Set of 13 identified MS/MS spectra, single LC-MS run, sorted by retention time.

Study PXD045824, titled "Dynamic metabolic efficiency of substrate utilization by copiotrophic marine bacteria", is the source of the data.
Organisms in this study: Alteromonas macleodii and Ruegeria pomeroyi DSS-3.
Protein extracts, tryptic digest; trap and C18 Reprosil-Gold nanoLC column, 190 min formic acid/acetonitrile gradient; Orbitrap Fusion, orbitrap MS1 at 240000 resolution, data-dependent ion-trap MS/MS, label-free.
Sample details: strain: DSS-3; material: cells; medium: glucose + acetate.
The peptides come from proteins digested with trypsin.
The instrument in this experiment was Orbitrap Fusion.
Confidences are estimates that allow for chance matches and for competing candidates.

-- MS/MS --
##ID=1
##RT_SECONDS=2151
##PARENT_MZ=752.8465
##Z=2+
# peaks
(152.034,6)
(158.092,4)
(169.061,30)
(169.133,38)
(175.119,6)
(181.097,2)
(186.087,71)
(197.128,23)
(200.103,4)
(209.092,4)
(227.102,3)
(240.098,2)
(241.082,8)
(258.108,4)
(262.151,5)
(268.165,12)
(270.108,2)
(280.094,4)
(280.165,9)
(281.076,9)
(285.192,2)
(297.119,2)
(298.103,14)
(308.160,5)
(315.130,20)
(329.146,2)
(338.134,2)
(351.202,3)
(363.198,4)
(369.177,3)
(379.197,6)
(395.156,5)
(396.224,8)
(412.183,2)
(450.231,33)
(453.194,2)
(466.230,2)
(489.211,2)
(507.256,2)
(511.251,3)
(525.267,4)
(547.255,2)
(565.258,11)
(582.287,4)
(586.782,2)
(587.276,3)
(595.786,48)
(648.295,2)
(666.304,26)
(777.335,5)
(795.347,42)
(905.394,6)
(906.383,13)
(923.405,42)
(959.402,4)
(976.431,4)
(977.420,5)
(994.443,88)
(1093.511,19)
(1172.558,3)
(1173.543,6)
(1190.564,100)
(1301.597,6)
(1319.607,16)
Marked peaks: 1190.56 (y11) | 994.44 (y9) | 186.09 (b2) | 595.79 (y11 2+) | 795.35 (y7) | 923.41 (y8) | 169.13 (int. PV-CO) | 450.23 (y4) | 169.06 (b2-NH3) | 666.30 (y6) | 197.13 (int. PV) | 315.13 (b3) | 1093.51 (y10) | 1319.61 (y12) | 298.10 (b3-NH3) | 906.38 (y8-NH3) | 268.17 (int. PVA) | 565.26 (y5) | 396.22 (int. PVAQ) | 905.39 (y8-H2O) | 1301.60 (y12-H2O) | 1173.54 (y11-NH3) | 175.12 (y1) | 777.34 (y7-H2O) | 977.42 (y9-NH3) | 262.15 (y2) | 395.16 (b4-NH3) | 158.09 (a2) | 200.10 (int. AQ) | 582.29 (b6) | 363.20 (y3) | 209.09 (int. EP-H2O) | 525.27 (int. PVAQE) | 258.11 (int. QE) | 976.43 (y9-H2O) | 511.25 (b5) | 587.28 (y11-NH3 2+) | 1172.56 (y11-H2O) | 227.10 (int. EP) | 586.78 (y11-H2O 2+) | 297.12 (b3-H2O) | 329.15 (int. AQE) | 412.18 (b4) | 240.10 (int. QE-H2O) | 648.30 (y6-H2O) | 547.26 (y10 2+) | 489.21 (y9-NH3 2+)
Top hit: GQEPVAQETDSTSR
Assignment confidence: 99%
Modifications: none
Calculated monoisotopic mass: 1503.6801 Da
Precursor mass error: -1.1 ppm
Measured neutral mass: 1503.678 Da
Order taken from the database: G1-Q2

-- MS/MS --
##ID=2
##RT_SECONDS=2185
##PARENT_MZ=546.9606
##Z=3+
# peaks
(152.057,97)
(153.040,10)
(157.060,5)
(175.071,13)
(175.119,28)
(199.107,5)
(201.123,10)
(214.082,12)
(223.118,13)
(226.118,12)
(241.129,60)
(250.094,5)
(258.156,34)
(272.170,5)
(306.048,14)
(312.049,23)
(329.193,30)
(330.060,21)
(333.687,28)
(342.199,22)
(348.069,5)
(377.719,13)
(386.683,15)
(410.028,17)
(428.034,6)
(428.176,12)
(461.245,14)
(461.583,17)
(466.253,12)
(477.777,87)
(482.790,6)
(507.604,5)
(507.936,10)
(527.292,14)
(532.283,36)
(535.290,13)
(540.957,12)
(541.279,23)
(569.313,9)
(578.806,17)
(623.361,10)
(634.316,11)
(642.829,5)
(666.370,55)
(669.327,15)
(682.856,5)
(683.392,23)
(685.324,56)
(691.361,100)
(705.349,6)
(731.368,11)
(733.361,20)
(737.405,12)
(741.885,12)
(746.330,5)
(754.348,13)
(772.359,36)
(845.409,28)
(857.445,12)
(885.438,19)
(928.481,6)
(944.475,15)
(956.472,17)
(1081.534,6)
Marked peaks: 691.36 (y13 2+) | 477.78 (y9 2+) | 241.13 (b2-NH3) | 685.32 (b6) | 666.37 (y6-NH3) | 772.36 (b7) | 258.16 (b2) | 329.19 (y3) | 175.12 (y1) | 333.69 (y6-NH3 2+) | 683.39 (y6) | 541.28 (prec-NH3 3+) | 342.20 (y6 2+) | 885.44 (b8) | 956.47 (b9) | 461.58 (y13 3+ M+1) | 578.81 (y11 2+) | 386.68 (b7 2+) | 461.25 (y13 3+) | 754.35 (b7-H2O) | 535.29 (y10 2+) | 377.72 (y7 2+) | 428.18 (int. PQSD) | 226.12 (int. PQ) | 540.96 (prec-H2O 3+) | 857.45 (a8) | 737.41 (y7-NH3) | 634.32 (y12-NH3 2+) | 201.12 (int. SL) | 569.31 (y5-NH3) | 928.48 (a9) | 199.11 (int. PT) | 642.83 (y12 2+) | 682.86 (y13-NH3 2+)
Top hit: TRPQSDSLAPTRPGR
Assignment confidence: 99%
Modifications: none
Calculated monoisotopic mass: 1637.8598 Da
Precursor mass error: +0.1 ppm
Measured neutral mass: 1637.860 Da
Order taken from the database: T1-R2, P10-R12, P13-G14

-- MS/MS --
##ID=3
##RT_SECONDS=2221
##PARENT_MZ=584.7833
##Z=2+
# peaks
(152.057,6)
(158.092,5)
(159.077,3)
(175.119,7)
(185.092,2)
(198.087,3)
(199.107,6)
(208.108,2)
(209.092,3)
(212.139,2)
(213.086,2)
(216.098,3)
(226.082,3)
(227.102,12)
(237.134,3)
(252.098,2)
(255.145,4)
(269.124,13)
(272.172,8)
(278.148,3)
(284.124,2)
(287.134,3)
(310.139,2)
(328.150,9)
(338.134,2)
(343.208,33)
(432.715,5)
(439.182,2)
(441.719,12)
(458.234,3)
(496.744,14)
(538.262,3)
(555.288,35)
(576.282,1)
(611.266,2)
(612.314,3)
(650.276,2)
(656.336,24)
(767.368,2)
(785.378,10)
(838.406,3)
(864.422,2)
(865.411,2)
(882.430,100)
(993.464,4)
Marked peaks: 882.43 (y8) | 555.29 (y5) | 343.21 (y3) | 656.34 (y6) | 496.74 (y9-H2O 2+) | 269.12 (b3-H2O) | 441.72 (y8 2+) | 227.10 (int. PE) | 785.38 (y7) | 328.15 (int. PET) | 272.17 (y2) | 175.12 (y1) | 199.11 (int. TP) | 432.72 (y8-H2O 2+) | 158.09 (y1-NH3) | 255.15 (y2-NH3) | 993.46 (y9-NH3) | 458.23 (y4) | 278.15 (y5 2+) | 159.08 (b2) | 216.10 (int. SQ) | 198.09 (int. SQ-H2O) | 209.09 (int. PE-H2O) | 538.26 (y5-NH3) | 287.13 (b3) | 767.37 (y7-H2O) | 185.09 (int. PD-CO) | 284.12 (int. PDA) | 865.41 (y8-NH3) | 310.14 (int. PET-H2O) | 864.42 (y8-H2O) | 213.09 (int. PD) | 611.27 (int. PETPDA)
Top hit: ASQPETPDAPR
Assignment confidence: 99%
Modifications: none
Calculated monoisotopic mass: 1167.5520 Da
Precursor mass error: +0.0 ppm
Measured neutral mass: 1167.552 Da
Order taken from the database: A1-S2

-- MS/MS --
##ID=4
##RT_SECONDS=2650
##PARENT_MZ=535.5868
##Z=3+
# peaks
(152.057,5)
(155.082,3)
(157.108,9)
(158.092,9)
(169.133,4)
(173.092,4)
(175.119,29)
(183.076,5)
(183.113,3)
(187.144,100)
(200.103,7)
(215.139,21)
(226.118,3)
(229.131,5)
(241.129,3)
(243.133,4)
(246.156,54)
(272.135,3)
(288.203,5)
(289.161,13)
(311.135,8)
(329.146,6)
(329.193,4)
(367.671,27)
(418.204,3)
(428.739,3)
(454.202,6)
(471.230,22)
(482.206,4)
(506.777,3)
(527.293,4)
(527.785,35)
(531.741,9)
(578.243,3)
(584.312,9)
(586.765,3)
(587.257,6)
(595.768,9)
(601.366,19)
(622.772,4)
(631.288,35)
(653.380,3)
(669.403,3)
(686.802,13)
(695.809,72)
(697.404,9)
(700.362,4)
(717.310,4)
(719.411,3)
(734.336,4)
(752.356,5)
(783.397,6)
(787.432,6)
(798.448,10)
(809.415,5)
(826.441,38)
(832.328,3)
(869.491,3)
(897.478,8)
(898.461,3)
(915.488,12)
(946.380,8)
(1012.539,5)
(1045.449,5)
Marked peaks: 187.14 (a2) | 695.81 (y11 2+) | 631.29 (y10 2+) | 175.12 (y1) | 367.67 (y5 2+) | 215.14 (b2) | 289.16 (y2) | 686.80 (y11-H2O 2+) | 531.74 (y8 2+) | 157.11 (y1-H2O) | 158.09 (y1-NH3) | 595.77 (y9 2+) | 311.14 (int. EAQ-H2O) | 946.38 (y7-NH3) | 200.10 (int. AQ) | 587.26 (y9-NH3 2+) | 329.15 (int. EAQ) | 752.36 (y12 2+) | 1045.45 (y8-NH3) | 717.31 (y5-NH3) | 482.21 (y7 2+) | 622.77 (y10-NH3 2+) | 734.34 (y5) | 243.13 (int. LE) | 418.20 (y3) | 272.14 (y2-NH3) | 586.77 (y9-H2O 2+)
Top hit: TLEAQVNDC[+57.0215]RENR
Assignment confidence: 99%
Modifications: carbamidomethylation on C9
Calculated monoisotopic mass: 1603.7373 Da
Precursor mass error: +0.8 ppm
Measured neutral mass: 1603.739 Da
Order taken from the database: N7-D8, C9-R10
Looks chimeric with: RQADLLEAR/2 at m/z 536.30, with 246.16 (y2) | 471.23 (b4) | 584.31 (b5) | 601.37 (y5) | 787.43 (y7) | 826.44 (b7) | 897.48 (b8) | 915.49 (y8)

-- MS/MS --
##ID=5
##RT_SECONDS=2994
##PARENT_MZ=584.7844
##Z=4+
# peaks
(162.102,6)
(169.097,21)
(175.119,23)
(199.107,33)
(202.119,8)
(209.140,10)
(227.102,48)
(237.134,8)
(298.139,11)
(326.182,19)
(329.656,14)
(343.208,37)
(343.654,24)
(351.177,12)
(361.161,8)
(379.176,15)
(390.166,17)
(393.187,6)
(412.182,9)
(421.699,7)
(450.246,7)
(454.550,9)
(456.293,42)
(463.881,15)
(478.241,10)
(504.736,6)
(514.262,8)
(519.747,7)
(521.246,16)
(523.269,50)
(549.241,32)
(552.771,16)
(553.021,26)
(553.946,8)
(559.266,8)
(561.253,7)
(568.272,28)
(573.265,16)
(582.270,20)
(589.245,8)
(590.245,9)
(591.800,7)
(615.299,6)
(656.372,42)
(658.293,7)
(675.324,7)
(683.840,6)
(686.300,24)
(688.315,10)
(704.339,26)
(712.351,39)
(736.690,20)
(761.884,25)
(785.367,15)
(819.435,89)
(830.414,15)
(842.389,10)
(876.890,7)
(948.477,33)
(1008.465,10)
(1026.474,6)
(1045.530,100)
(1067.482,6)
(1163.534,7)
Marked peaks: 1045.53 (y9) | 819.44 (y7) | 523.27 (y9 2+) | 227.10 (int. PE) | 656.37 (y6) | 456.29 (y4) | 712.35 (y13 2+) | 343.21 (y3) | 948.48 (y8) | 199.11 (int. PE-CO) | 549.24 (int. PAENH) | 553.02 (y20 4+ M+1) | 704.34 (y19 3+) | 761.88 (y14 2+) | 686.30 (int. PAENHH) | 175.12 (y1) | 169.10 (int. AP) | 736.69 (y20 3+) | 326.18 (y3-NH3) | 390.17 (int. PEY) | 552.77 (y20 4+) | 830.41 (y15 2+) | 298.14 (int. PAE) | 209.14 (int. HV-CO) | 590.25 (int. PEYAE) | 412.18 (int. PAEN) | 237.13 (int. HV) | 553.95 (y15 3+) | 514.26 (y9-H2O 2+) | 675.32 (y12-NH3 2+) | 591.80 (y10 2+) | 683.84 (y12 2+)
Top hit: GAPAENHHVGPSHPEYAELPAR
Assignment confidence: 99%
Modifications: none
Calculated monoisotopic mass: 2335.1094 Da
Precursor mass error: -0.4 ppm
Measured neutral mass: 2335.108 Da
Order taken from the database: G1-A2, A4-H7, P11-S12, A17-E18, P20-A21

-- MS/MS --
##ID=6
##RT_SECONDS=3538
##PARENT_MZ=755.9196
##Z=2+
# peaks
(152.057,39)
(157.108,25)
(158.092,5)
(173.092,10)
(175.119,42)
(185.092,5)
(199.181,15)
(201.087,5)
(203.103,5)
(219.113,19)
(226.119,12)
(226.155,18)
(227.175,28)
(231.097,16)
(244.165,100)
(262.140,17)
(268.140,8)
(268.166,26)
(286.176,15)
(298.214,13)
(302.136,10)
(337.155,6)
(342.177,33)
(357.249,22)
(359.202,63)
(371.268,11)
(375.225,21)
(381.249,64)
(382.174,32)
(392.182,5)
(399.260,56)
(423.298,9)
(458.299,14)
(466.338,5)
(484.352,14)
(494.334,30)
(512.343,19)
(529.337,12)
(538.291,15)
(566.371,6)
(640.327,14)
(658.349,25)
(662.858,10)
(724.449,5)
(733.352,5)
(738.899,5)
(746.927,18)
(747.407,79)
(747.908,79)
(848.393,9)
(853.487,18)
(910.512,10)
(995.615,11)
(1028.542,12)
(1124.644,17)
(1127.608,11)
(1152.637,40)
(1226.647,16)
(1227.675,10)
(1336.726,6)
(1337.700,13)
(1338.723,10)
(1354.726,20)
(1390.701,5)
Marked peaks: 747.91 (prec-NH3 2+ M+1) | 747.41 (prec-NH3 2+) | 359.20 (y3) | 175.12 (y1) | 1152.64 (b11) | 342.18 (y3-NH3) | 658.35 (y6) | 157.11 (y1-H2O) | 1354.73 (y13) | 853.49 (b8) | 746.93 (prec-H2O 2+) | 1124.64 (a11) | 1337.70 (y13-NH3) | 1028.54 (y10) | 1127.61 (y11) | 910.51 (b9) | 268.14 (b2-NH3) | 1336.73 (b13) | 158.09 (y1-NH3) | 724.45 (b7)
Top hit: RQVVAVAEGIEPSR
Assignment confidence: 99%
Modifications: none
Calculated monoisotopic mass: 1509.8263 Da
Precursor mass error: -1.1 ppm
Measured neutral mass: 1509.825 Da
Order taken from the database: Q2-V3, A5-A7, I10-E11, P12-S13

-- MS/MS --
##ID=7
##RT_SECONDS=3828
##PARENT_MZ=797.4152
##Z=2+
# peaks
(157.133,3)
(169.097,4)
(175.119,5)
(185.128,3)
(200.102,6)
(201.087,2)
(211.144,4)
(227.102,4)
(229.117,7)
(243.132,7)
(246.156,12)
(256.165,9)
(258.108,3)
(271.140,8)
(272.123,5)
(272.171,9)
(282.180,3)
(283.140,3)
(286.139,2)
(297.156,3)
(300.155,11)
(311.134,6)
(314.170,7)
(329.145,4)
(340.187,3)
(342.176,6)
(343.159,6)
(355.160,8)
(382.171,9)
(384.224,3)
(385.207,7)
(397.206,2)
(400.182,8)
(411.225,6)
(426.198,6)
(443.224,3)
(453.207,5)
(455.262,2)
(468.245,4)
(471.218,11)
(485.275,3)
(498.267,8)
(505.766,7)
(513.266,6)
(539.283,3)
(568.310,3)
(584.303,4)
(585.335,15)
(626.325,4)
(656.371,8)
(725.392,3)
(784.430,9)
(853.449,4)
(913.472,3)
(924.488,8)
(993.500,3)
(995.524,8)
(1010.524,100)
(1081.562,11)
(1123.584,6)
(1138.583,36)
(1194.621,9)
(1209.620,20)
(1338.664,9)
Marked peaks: 1010.52 (y9) | 1138.58 (y11) | 1209.62 (y12) | 585.34 (y5) | 246.16 (y2) | 1081.56 (y10) | 1338.66 (y13) | 256.17 (b3) | 784.43 (y7) | 656.37 (y6) | 355.16 (int. PEQ) | 243.13 (int. IE) | 314.17 (int. AIE) | 505.77 (y9 2+) | 385.21 (b4) | 311.13 (int. EQA-H2O) | 411.23 (int. APLE) | 200.10 (int. QA) | 426.20 (int. APEQ) | 513.27 (b6) | 175.12 (y1) | 211.14 (int. PL) | 329.15 (int. EQA) | 227.10 (int. PE) | 169.10 (int. AP) | 584.30 (b7) | 913.47 (y8) | 297.16 (int. QAP) | 340.19 (int. PLE) | 568.31 (y5-NH3) | 185.13 (int. AI) | 993.50 (y9-NH3) | 258.11 (int. EQ) | 282.18 (int. APL) | 485.28 (a6) | 157.13 (int. AI-CO) | 201.09 (int. EA)
Top hit: AAIEAGAPEQAPLEAR
Assignment confidence: 99%
Modifications: none
Calculated monoisotopic mass: 1592.8158 Da
Precursor mass error: +0.0 ppm
Measured neutral mass: 1592.816 Da
Order taken from the database: A1-I3, P12-E14
Looks chimeric with: LDAVAQAAQVQPEPR/2 at m/z 796.92, with 229.12 (b2) | 272.17 (y2) | 300.16 (b3) | 498.27 (y4) | 626.33 (y5) | 725.39 (y6) | 853.45 (y7) | 924.49 (y8) | 995.52 (y9) | 1123.58 (y10) | 1194.62 (y11)

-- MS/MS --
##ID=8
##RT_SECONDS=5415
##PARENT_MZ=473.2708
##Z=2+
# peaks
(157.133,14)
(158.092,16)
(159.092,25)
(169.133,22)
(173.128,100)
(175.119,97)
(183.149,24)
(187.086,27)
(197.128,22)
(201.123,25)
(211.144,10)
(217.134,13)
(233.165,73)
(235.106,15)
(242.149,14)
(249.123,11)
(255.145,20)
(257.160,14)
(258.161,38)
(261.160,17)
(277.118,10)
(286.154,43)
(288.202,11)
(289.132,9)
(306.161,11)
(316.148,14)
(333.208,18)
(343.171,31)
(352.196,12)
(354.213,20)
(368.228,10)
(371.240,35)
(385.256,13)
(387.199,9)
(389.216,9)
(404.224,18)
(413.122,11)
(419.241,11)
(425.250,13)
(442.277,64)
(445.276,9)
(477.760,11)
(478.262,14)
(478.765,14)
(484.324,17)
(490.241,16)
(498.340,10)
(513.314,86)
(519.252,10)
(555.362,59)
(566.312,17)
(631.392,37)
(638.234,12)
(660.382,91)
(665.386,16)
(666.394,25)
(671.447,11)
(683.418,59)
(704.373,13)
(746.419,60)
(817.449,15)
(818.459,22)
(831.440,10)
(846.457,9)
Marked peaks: 175.12 (y1) | 660.38 (y5) | 513.31 (y4) | 286.15 (b2) | 258.16 (a2) | 159.09 (imm W) | 158.09 (y1-NH3) | 257.16 (y4 2+) | 846.46 (y6)
Top hit: VWFPIQR
Assignment confidence: 98%
Modifications: none
Calculated monoisotopic mass: 944.5232 Da
Precursor mass error: +4.0 ppm
Measured neutral mass: 944.527 Da
Order taken from the database: P4-Q6

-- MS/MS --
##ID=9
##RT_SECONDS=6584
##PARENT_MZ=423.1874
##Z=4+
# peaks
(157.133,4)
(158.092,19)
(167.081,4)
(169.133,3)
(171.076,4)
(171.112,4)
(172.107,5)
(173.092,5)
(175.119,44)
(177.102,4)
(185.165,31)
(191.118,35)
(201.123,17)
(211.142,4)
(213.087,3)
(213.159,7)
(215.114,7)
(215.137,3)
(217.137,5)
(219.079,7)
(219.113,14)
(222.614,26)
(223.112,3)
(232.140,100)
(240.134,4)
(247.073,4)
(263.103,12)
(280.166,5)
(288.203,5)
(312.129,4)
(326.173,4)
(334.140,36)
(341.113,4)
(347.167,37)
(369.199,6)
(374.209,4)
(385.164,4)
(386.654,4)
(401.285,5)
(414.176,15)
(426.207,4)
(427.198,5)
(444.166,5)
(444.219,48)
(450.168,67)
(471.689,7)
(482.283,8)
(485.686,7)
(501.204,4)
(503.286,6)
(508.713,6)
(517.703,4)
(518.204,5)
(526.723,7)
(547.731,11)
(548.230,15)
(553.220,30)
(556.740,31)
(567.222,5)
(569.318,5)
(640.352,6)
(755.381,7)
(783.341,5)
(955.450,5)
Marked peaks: 444.22 (b4) | 175.12 (y1) | 222.61 (b4 2+) | 158.09 (b3 2+) | 288.20 (y2) | 426.21 (b4-H2O)
Top hit: RSAEDDHTAGC[+57.0215]SDLR
Assignment confidence: 85%
Modifications: carbamidomethylation on C11
Calculated monoisotopic mass: 1688.7173 Da
Precursor mass error: +1.9 ppm
Measured neutral mass: 1688.720 Da
Order taken from the database: R1-A3, D5-D13

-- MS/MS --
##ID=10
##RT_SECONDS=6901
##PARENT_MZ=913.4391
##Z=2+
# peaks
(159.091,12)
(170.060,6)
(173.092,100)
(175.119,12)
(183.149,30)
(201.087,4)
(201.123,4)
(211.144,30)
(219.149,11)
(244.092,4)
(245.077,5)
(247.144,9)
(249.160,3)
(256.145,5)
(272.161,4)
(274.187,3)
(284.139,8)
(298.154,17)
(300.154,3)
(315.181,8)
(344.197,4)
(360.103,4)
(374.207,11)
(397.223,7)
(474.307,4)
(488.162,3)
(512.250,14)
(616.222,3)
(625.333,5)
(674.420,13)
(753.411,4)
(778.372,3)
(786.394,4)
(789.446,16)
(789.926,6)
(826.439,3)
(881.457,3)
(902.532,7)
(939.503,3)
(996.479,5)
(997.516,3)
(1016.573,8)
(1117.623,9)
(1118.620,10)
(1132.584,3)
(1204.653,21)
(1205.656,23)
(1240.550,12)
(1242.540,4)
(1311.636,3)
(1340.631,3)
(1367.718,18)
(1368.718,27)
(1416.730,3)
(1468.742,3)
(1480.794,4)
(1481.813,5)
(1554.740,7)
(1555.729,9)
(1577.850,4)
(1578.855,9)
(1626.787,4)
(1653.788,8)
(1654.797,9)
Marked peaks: 173.09 (y2) | 298.15 (b2-NH3) | 512.25 (int. PWLD) | 159.09 (imm W) | 1654.80 (b14 M+1) | 315.18 (b2) | 1653.79 (b14) | 1554.74 (b13) | 397.22 (int. PWL) | 625.33 (int. PWLDL) | 272.16 (y3) | 360.10 (int. DED) | 488.16 (int. QDED) | 826.44 (b6) | 939.50 (b7)
Top hit: WKPWLDLGAQDEDVPG
Assignment confidence: 90%
Modifications: none
Calculated monoisotopic mass: 1824.8683 Da
Precursor mass error: -2.5 ppm
Measured neutral mass: 1824.864 Da
Order taken from the database: W1-K2, P3-D6, G8-D13, P15-G16
Looks chimeric with: VFPLYSTNIDSITVVR/2 at m/z 912.50, with 175.12 (y1) | 247.14 (b2) | 274.19 (y2) | 344.20 (b3) | 474.31 (y4) | 674.42 (y6) | 789.45 (y7) | 902.53 (y8) | 1016.57 (y9) | 1117.62 (y10) | 1204.65 (y11) | 1367.72 (y12) | 1480.79 (y13) | 1577.85 (y14)

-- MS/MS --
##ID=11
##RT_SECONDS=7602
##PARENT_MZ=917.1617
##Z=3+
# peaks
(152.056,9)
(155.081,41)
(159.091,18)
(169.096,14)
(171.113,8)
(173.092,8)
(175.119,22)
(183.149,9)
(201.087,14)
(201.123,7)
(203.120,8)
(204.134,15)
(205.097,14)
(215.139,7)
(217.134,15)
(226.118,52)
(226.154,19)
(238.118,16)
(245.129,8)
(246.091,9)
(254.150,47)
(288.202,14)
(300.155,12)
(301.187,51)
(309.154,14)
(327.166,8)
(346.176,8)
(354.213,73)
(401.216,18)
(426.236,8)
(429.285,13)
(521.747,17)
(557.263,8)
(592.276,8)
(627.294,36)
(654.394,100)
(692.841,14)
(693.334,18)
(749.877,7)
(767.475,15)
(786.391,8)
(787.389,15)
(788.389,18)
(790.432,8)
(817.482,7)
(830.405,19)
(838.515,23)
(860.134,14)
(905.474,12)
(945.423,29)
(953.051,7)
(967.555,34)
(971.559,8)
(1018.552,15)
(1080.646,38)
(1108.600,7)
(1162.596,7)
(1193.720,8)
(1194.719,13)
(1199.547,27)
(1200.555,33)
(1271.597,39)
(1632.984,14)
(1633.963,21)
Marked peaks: 654.39 (y6) | 354.21 (int. PQK) | 226.12 (int. APG) | 301.19 (y3) | 254.15 (int. PGV) | 155.08 (b2-H2O) | 1080.65 (y10) | 967.56 (y9) | 838.52 (y8) | 401.22 (int. PGVF) | 204.13 (y2) | 767.48 (y7) | 309.15 (b4-H2O) | 1632.98 (y16) | 429.29 (y4) | 327.17 (b4) | 426.24 (b5) | 1193.72 (y11) | 173.09 (b2)
Top hit: TAPGVFSADGVDPASALLLEALPQKPGK
Assignment confidence: 90%
Modifications: none
Calculated monoisotopic mass: 2748.4698 Da
Precursor mass error: -2.4 ppm
Measured neutral mass: 2748.463 Da
Order taken from the database: T1-A2, P3-G4, F6-D12, P13-L17, P23-Q24, G27-K28

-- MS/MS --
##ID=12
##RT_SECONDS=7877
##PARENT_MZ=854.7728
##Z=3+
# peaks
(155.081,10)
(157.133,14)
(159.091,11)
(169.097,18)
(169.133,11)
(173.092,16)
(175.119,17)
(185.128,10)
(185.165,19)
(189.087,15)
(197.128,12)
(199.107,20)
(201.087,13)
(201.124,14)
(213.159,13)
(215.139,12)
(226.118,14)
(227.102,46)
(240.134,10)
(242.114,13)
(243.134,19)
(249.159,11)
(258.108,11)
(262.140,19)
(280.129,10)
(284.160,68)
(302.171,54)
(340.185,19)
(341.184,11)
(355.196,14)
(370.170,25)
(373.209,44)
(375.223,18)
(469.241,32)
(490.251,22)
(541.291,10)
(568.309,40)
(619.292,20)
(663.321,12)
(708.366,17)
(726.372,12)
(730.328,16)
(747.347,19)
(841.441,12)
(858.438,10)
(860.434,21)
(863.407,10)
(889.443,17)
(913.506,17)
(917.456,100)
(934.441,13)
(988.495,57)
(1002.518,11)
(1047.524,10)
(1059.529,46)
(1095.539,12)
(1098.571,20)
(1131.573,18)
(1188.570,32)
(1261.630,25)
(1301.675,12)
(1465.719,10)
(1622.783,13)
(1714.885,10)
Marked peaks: 917.46 (y8) | 284.16 (b3-H2O) | 988.50 (y9) | 302.17 (b3) | 1059.53 (y10) | 373.21 (b4) | 568.31 (int. PGSQVV) | 469.24 (int. PGSQV) | 1188.57 (y11) | 370.17 (int. PGSQ) | 1261.63 (b13) | 490.25 (y4) | 860.43 (y7) | 619.29 (y5) | 1098.57 (b12) | 243.13 (int. LE) | 747.35 (y6) | 262.14 (y2) | 375.22 (y3) | 169.10 (int. AP) | 730.33 (y6-NH3) | 173.09 (int. EA-CO) | 189.09 (b2) | 226.12 (int. APG) | 201.12 (int. SL) | 355.20 (b4-H2O) | 157.13 (int. LA-CO) | 201.09 (int. EA) | 242.11 (int. PGS) | 1622.78 (y15) | 841.44 (b9) | 1301.68 (y12) | 215.14 (int. LE-CO) | 1095.54 (y21 2+) | 258.11 (int. QE) | 185.13 (int. LA) | 155.08 (int. PG)
Top hit: TSLAPGSQVVSAYLEAAGLQEDLDK
Assignment confidence: 99%
Modifications: none
Calculated monoisotopic mass: 2561.2861 Da
Precursor mass error: +4.1 ppm
Measured neutral mass: 2561.297 Da
Order taken from the database: T1-S2, P5-V9, S11-A12, D24-K25

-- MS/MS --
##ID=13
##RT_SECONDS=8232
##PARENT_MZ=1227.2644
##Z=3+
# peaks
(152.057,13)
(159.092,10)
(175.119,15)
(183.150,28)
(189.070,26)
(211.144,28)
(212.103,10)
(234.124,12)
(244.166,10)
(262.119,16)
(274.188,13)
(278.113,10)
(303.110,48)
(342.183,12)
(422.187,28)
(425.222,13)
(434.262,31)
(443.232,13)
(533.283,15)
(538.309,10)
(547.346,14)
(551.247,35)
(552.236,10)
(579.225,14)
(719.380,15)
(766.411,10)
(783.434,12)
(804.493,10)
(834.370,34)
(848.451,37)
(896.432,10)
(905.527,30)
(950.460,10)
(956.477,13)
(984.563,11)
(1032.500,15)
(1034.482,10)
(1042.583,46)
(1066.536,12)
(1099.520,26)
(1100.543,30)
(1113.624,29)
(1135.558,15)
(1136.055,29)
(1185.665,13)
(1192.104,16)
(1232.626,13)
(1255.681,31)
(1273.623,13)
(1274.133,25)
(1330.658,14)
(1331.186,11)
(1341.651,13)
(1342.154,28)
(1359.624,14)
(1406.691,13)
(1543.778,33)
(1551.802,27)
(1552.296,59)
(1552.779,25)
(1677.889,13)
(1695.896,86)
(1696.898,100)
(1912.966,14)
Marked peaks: 1696.90 (y17 M+1) | 1695.90 (y17) | 303.11 (b3) | 1042.58 (y10) | 848.45 (y17 2+) | 434.26 (y4) | 1255.68 (y13) | 905.53 (y9) | 1136.06 (y22 2+ M+1) | 1113.62 (y11) | 189.07 (b2) | 1274.13 (y24 2+ M+1) | 1192.10 (y23 2+) | 1135.56 (y22 2+) | 719.38 (int. PLMTLY) | 579.23 (b5) | 547.35 (y5) | 956.48 (y19 2+) | 1273.62 (y24 2+) | 443.23 (int. PLMT) | 1677.89 (y17-H2O) | 342.18 (int. PLM) | 804.49 (y8)
Top hit: GMNFEPLMTLYLTEQTDPDDLAAAHTSGLITSVK
Assignment confidence: 90%
Modifications: none
Calculated monoisotopic mass: 3678.7797 Da
Precursor mass error: -2.3 ppm
Measured neutral mass: 3678.771 Da
Order taken from the database: G1-M2, F4-E5, P6-L10, T13-Q15, T16-D17, P18-L21, S27-L29, T31-K34